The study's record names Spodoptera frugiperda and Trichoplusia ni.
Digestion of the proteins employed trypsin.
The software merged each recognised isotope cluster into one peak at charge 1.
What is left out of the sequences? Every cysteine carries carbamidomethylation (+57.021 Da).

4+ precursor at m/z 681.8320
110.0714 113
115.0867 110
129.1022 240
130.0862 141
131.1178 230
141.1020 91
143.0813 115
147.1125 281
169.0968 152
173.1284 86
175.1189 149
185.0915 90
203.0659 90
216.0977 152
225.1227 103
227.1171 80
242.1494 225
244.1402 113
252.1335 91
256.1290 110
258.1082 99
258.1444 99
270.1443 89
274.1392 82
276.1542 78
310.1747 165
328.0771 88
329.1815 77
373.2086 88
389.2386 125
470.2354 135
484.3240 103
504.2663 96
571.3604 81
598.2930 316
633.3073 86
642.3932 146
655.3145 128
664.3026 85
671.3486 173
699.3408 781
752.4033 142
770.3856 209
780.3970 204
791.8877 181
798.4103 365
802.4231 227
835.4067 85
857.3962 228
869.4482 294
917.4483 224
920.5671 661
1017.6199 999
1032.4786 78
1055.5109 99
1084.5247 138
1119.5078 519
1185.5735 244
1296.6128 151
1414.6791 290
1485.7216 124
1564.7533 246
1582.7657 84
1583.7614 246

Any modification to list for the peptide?
None to report.

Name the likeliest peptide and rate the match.
SRPEQTVAADSPATQTNLSHEDLEK
Confidence: 0.99

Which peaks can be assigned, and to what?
[(147.11, "y1"), (276.15, "y2"), (389.24, "y3"), (504.27, "y4"), (633.31, "y5"), (857.40, "y7"), (1084.52, "y9"), (1185.57, "y10"), (1414.68, "y12"), (1485.72, "y13"), (1582.77, "y14"), (791.89, "y14++"), (835.41, "y15++"), (244.14, "b2"), (470.24, "b4"), (598.29, "b5"), (699.34, "b6"), (798.41, "b7"), (869.45, "b8"), (1055.51, "b10"), (129.10, "y1-H2O"), (130.09, "y1-NH3"), (258.14, "y2-H2O"), (1296.61, "y11-NH3"), (1564.75, "y14-H2O"), (780.40, "b7-H2O"), (671.35, "a6"), (115.09, "int. AA-CO"), (141.10, "int. PA-CO"), (143.08, "int. AA"), (169.10, "int. PA"), (185.09, "int. SP"), (203.07, "int. DS"), (216.10, "int. TN"), (242.15, "int. VAA"), (252.13, "int. PAT-H2O"), (256.13, "int. SPA"), (258.11, "int. EQ"), (270.14, "int. PAT"), (329.18, "int. QTV"), (110.07, "immonium H")]

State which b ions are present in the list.
b2, b4, b5, b6, b7, b8 and b10.